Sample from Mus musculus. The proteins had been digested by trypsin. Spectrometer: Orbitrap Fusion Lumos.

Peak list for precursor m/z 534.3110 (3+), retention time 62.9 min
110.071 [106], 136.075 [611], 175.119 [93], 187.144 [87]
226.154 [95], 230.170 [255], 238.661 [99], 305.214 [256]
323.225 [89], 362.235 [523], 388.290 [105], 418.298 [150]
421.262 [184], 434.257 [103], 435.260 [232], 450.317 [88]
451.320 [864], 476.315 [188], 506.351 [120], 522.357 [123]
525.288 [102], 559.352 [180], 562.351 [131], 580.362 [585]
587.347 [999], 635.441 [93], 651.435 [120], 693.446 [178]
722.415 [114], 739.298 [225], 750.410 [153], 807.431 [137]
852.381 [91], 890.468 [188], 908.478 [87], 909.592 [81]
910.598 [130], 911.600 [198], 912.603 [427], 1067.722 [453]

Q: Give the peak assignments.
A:
b3	587.347
y1	451.320
imm. Y	136.075
y2	580.362
b1	362.235
whole tag	305.214
b6-H2O	890.468
a3	559.352
y3	693.446
b4	750.410
b5	807.431
y2-H2O	562.351
a4	722.415
b6	908.478

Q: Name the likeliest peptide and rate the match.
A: [+304.2071]-GPQYGTLEK[+304.2071] (prob. 99%)

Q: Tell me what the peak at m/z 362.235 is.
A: It is b1 at m/z 362.235: the first residue (G), charge 1+.

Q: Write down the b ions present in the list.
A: b1, b3, b4, b5 and b6.